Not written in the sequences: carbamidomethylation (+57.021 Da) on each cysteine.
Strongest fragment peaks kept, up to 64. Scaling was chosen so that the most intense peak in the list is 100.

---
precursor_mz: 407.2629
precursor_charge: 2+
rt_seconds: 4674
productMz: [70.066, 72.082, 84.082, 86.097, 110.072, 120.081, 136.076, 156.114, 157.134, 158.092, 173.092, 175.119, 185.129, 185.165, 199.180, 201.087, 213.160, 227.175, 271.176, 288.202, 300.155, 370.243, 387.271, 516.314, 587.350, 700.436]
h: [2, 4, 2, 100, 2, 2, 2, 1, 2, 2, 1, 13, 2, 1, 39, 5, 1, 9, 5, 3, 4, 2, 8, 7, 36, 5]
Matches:
1. LLAEVLR | 99%
Modifications: none
Chemical formula: C37H68N10O10
Error: -0.9 ppm
Intensity explained: 96%
Measured neutral mass: 812.511 Da
Ion assignments:
immonium V 72.08
immonium L/I 86.10
internal-LA-CO 157.13
y(1)-NH3 158.09
internal-AE-CO 173.09
y(1) 175.12
internal-LA 185.13
internal-VL-CO 185.17
a(2) 199.18
internal-AE 201.09
internal-VL 213.16
b(2) 227.18
y(2)-NH3 271.18
y(2) 288.20
internal-AEV 300.16
y(3)-NH3 370.24
y(3) 387.27
y(4) 516.31
y(5) 587.35
y(6) 700.44

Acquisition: Source species: Glycine max. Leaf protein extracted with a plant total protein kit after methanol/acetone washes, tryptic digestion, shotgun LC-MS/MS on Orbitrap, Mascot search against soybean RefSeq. Recorded for this sample: material: leaf; setting: growth chamber, vermiculite; time: 28 days after planting. The digestion used trypsin. Instrument used: Q Exactive HF.